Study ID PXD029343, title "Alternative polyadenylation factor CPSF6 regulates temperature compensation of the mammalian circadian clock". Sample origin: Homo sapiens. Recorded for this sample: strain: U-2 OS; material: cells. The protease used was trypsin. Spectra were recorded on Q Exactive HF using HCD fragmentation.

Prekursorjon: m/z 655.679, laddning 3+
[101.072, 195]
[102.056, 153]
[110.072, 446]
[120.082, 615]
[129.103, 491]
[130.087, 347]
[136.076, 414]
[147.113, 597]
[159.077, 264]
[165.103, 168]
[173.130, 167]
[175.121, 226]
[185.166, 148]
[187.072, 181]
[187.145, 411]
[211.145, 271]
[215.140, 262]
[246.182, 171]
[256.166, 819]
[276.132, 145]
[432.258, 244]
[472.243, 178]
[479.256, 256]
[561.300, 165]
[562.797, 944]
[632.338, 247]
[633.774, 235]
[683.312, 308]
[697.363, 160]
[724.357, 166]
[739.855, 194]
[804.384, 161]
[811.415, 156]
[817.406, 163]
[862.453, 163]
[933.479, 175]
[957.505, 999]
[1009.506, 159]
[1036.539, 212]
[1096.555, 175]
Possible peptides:
- VGLTHTM[+15.9949]EHEDVIQIVK, probable, 90%
Modifications: oxidation on M7; Chemical formula: C85H141N23O28S; Theoretical neutral mass: 1964.0037 Da; Intensity explained: 28%; Taxon: Homo sapiens; Residues the ladder does not order: G2-D11, Q14-I15
Labelled peaks: 147.113 y1 | 246.182 y2 | 933.479 y16 2+ | 633.774 b11 2+ | 683.312 b12 2+ | 739.855 b13 2+ | 130.087 y1-NH3 | 129.103 a2 | 101.072 imm Q | 102.056 imm E | 110.072 imm H